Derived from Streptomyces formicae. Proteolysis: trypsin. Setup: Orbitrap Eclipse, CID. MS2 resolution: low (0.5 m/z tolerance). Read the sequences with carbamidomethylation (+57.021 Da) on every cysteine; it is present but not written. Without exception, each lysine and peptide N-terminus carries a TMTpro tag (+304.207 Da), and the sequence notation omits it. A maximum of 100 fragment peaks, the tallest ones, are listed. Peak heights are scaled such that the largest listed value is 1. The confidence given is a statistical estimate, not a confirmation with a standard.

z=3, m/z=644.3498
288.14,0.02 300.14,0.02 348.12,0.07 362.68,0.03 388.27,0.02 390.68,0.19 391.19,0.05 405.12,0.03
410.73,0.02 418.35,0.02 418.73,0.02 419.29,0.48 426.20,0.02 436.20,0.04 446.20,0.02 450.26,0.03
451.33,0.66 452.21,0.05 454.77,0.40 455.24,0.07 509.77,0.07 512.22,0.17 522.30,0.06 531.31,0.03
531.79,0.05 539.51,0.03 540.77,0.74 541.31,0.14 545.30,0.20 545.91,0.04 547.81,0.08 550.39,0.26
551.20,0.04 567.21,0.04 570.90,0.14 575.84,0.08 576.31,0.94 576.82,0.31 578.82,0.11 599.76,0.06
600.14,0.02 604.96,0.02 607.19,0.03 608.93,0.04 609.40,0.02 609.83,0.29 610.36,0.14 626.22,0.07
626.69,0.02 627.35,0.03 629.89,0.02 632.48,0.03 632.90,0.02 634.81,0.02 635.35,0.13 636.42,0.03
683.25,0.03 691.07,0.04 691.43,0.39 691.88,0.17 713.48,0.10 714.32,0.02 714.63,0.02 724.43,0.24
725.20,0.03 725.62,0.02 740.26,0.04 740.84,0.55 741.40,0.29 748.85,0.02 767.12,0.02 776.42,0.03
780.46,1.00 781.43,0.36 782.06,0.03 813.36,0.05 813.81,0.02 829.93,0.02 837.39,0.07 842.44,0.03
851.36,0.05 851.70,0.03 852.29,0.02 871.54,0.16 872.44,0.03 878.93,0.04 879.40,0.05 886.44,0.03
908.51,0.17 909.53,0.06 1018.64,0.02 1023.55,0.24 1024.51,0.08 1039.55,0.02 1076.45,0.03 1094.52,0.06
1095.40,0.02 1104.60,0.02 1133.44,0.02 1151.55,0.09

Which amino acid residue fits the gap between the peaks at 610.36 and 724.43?
Taking the difference yields 114.07, in agreement with asparagine (N), residue mass 114.04.

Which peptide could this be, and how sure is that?
YAANLADGAPFTFLR (firm)

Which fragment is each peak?
288.14 -> y2, 780.46 -> y6, 390.68 -> y6²⁺, 426.20 -> y7²⁺, 454.77 -> y8²⁺, 1094.52 -> y10, 547.81 -> y10²⁺, 610.36 -> b3, 724.43 -> b4, 837.39 -> b5, 419.29 -> b5²⁺, 540.77 -> b8²⁺, 1151.55 -> b9, 576.31 -> b9²⁺, 878.93 -> b14²⁺, 512.22 -> y9²⁺ or b7²⁺, 908.51 -> y8 or b6, 1023.55 -> y9 or b7, 781.43 -> y6 13C, 1095.40 -> y10 13C

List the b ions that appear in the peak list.
b3, b4, b5, b8, b9 and b14.